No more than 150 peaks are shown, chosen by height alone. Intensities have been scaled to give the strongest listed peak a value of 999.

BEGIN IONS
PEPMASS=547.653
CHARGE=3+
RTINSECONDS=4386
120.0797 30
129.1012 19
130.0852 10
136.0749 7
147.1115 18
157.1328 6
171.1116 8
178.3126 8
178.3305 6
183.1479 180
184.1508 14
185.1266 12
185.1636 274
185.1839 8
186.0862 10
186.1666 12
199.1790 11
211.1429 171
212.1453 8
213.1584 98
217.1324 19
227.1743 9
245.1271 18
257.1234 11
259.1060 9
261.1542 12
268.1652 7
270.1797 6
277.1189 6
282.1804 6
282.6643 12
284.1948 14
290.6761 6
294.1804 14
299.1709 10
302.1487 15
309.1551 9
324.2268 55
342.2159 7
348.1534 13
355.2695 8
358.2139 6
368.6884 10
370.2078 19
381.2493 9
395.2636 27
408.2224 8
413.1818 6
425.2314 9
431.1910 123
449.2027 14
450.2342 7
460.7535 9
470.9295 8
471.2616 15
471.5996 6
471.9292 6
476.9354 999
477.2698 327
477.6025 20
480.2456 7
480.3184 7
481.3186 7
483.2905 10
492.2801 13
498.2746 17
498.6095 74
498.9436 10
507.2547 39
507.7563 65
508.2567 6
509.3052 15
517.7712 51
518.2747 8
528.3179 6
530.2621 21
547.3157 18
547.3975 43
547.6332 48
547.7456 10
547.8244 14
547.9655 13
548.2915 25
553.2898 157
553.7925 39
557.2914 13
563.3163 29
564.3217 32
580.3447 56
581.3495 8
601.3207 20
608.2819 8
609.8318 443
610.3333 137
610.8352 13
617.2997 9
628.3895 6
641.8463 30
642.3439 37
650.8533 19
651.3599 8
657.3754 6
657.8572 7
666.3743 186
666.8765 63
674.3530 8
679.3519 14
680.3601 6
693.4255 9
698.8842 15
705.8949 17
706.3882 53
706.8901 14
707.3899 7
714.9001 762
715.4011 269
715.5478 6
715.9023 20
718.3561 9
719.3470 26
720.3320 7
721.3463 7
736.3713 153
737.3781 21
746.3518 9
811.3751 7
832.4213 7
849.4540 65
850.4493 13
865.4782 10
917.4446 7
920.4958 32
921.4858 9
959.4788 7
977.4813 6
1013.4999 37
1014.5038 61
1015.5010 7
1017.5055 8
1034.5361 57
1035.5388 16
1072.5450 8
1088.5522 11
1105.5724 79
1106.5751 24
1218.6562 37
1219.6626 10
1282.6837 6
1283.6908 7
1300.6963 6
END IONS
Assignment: LVPLIANAIGDRFNK
Confidence: 99%
Alternatives: none close
Chemical formula: C75H125N21O20
Theoretical neutral mass: 1639.9410 Da
Backbone bonds with an ion: 13 of 14
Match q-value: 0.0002
Measured neutral mass: 1639.937 Da
Order not shown by the fragments: L1-V2
Peaks accounted for: 476.9354 -> y(13)+++, 714.9001 -> y(13)++, 609.8318 -> y(11)++, 477.2698 -> y(13)+++ isotope, 185.1636 -> a(2)+, 715.4011 -> y(13)++ isotope, 666.3743 -> y(12)++, 183.1479 -> int. PL-CO, 211.1429 -> int. PL, 553.2898 -> y(10)++, 736.3713 -> y(6)+, 610.3333 -> y(11)++ isotope, 213.1584 -> b(2)+, 1105.5724 -> y(10)+, 849.4540 -> y(7)+, 666.8765 -> y(12)++ isotope, 1034.5361 -> y(9)+, 580.3447 -> int. PLIANA, 324.2268 -> int. PLI, 706.3882 -> y(13)-NH3++, 517.7712 -> y(9)++, 553.7925 -> y(10)++ isotope, 1218.6562 -> y(11)+, 564.3217 -> y(4)+, 920.4958 -> y(8)+, 120.0797 -> imm(F), 395.2636 -> int. PLIA, 719.3470 -> y(6)-NH3+, 1106.5751 -> y(10)+ isotope, 737.3781 -> y(6)+ isotope, 477.6025 -> y(13)+++ 2nd isotope, 601.3207 -> y(11)-NH3++, 715.9023 -> y(13)++ 2nd isotope, 370.2078 -> int. IANA, 129.1012 -> y(1)-H2O+, 147.1115 -> y(1)+, 705.8949 -> y(13)-H2O++, 1035.5388 -> y(9)+ isotope, 509.3052 -> int. PLIAN, 706.8901 -> y(13)-NH3++ isotope, 679.3519 -> y(5)+, 184.1508 -> int. PL-CO isotope, 610.8352 -> y(11)++ 2nd isotope, 261.1542 -> y(2)+, 185.1266 -> int. IA, 282.6643 -> y(4)++, 186.1666 -> a(2)+ isotope, 257.1234 -> int. ANA, 199.1790 -> int. LI-CO, 1088.5522 -> y(10)-NH3+, 186.0862 -> int. AN, 368.6884 -> y(6)++, 1219.6626 -> y(11)+ isotope, 130.0852 -> y(1)-NH3+, 299.1709 -> int. IAN, 460.7535 -> y(8)++, 425.2314 -> y(7)++, 718.3561 -> y(6)-H2O+, 227.1743 -> int. LI, 171.1116 -> int. IG, 581.3495 -> int. PLIANA isotope, 518.2747 -> y(9)++ isotope, 1017.5055 -> y(9)-NH3+, 212.1453 -> int. PL isotope, 408.2224 -> y(3)+, 707.3899 -> y(13)-NH3++ 2nd isotope, 657.8572 -> y(12)-NH3++, 832.4213 -> y(7)-NH3+, 680.3601 -> y(5)+ isotope, 157.1328 -> int. IA-CO, 657.3754 -> y(12)-H2O++

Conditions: Species listed for the study: Yarrowia lipolytica and Rhodotorula toruloides. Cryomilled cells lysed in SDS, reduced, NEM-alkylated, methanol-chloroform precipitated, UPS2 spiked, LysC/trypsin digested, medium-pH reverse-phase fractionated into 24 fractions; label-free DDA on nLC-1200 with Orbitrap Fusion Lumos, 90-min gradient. The sample: strain: IFO0880; material: cells; method: label-free data-dependent acquisition, Orbitrap Fusion Lumos. Cleaved with trypsin. How were the ions fragmented? By HCD.